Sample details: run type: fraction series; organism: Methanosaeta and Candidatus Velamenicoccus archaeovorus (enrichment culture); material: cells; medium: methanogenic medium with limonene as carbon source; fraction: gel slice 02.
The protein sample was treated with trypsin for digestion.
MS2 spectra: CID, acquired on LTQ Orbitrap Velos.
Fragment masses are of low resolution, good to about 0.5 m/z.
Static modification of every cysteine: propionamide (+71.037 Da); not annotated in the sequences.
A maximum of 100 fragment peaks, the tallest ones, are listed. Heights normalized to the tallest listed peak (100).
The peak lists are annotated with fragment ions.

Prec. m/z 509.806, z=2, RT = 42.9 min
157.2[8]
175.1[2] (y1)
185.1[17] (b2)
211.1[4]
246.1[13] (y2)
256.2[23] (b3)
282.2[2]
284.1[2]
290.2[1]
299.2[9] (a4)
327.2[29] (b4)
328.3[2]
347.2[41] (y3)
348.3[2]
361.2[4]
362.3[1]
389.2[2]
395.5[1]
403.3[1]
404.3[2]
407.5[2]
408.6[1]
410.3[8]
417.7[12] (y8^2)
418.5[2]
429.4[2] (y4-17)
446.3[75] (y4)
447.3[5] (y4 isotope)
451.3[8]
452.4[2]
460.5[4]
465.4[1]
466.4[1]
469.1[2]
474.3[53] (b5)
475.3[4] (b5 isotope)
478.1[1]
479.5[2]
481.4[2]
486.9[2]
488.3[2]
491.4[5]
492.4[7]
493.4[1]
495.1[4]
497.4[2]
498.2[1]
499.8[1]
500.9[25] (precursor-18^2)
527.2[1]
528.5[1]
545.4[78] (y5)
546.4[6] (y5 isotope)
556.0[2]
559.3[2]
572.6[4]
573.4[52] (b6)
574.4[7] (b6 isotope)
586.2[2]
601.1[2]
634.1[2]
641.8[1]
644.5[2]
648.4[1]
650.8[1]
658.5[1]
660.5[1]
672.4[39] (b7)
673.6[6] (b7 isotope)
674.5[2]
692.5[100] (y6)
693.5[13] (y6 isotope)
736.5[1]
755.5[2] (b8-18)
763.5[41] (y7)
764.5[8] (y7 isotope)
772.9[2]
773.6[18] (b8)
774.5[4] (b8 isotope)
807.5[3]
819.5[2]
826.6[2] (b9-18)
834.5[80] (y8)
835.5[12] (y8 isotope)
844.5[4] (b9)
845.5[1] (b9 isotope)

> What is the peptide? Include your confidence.
ALAAFVVTAR - 99%